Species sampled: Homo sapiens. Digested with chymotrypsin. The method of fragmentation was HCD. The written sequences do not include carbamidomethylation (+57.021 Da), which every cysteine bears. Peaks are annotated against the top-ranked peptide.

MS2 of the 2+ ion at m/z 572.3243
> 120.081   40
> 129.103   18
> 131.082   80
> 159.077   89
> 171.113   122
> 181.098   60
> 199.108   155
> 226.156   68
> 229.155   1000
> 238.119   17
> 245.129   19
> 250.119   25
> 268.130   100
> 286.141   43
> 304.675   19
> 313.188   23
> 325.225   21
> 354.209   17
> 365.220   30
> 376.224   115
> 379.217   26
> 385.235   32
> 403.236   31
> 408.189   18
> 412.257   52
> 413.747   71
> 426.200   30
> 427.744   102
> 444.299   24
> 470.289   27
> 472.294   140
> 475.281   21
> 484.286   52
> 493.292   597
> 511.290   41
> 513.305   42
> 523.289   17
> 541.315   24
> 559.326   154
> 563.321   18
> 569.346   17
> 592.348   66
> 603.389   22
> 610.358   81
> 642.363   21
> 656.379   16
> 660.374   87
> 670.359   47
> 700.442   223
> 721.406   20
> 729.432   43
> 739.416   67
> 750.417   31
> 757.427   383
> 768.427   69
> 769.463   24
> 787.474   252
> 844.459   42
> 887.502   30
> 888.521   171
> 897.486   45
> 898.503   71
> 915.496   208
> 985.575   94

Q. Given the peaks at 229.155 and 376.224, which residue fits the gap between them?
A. Gap of 147.069 observed, consistent with residue mass 147.068 for phenylalanine (F).

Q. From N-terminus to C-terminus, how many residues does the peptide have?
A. 11 residues long.

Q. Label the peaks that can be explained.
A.
ion	m/z
y2 +PL	229.155
y3 +F	376.224
y5 +KV	603.389
y6 +P	700.442
y7 +S	787.474
y8 +T	888.521
y9 +P	985.575
y9++	493.292
b2 +AS	159.077
b8	768.427
b9 +F	915.496
y7-H2O	769.463
y7-H2O++	385.235
y9-H2O++	484.286
b3-H2O	238.119
b5-H2O	426.200
b8-H2O	750.417
b9-H2O	897.486
a2	131.082
a9	887.502
precursor-H2O++	563.321
internal PT-CO	171.113
internal PT-H2O	181.098
internal PT	199.108
internal PK	226.156
internal FP	245.129
internal SPT-H2O	268.130
internal SPT	286.141
internal SPK	313.188
internal PKV	325.225
internal SPKV	412.257
internal PKVF	472.294
internal PTSPK	511.290
internal PKVFP	569.346
internal PTSPKV	610.358
immonium F	120.081

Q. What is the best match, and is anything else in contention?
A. ASPTSPKVFPL
Conf.: 99%

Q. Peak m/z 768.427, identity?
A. The signal at m/z 768.427 is annotated b8: the first 8 residues (ASPTSPKV), charge 1+.